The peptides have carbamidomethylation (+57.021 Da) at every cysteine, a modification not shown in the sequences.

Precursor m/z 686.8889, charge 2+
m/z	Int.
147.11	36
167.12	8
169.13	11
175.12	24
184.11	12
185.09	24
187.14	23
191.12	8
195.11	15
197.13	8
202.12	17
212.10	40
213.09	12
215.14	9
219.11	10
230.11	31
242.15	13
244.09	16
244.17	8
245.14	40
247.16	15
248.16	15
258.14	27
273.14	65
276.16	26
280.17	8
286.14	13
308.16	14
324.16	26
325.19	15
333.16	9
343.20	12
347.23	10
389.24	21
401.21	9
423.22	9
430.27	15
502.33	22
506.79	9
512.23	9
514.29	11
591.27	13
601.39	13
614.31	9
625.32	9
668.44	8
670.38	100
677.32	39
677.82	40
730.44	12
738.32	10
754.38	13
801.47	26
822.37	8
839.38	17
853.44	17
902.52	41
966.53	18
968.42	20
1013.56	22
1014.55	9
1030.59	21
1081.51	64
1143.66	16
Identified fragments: 147.11 is y1; 276.16 is y2; 389.24 is y3; 502.33 is y4; 601.39 is y5; 730.44 is y6; 801.47 is y7; 902.52 is y8; 1030.59 is y9; 1143.66 is y10; 230.11 is b2; 343.20 is b3; 258.14 is y2-H2O; 1013.56 is y9-NH3; 506.79 is y9-H2O++; 212.10 is b2-H2O; 213.09 is b2-NH3; 325.19 is b3-H2O; 754.38 is b7-H2O; 853.44 is b8-H2O; 966.53 is b9-H2O; 202.12 is a2; 401.21 is internal-TAEV
Putative peptide: QTIQTAEVLIEK - very high, 99%
Calculated monoisotopic mass: 1371.7609 Da
Precursor error: +1.7 ppm
Matched intensity: 37%
Bonds covered: 10 of 11
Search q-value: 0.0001
Source protein: Histone H1 (692942, Q2F5R0)
Position in protein: 24-35
Precursor neutral mass: 1371.763 Da

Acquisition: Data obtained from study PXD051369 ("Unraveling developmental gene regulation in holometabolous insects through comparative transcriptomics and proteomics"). Sample organism: Bombyx mori. Digestion: trypsin. MS instrument: Orbitrap Exploris 480 | fragmentation: HCD.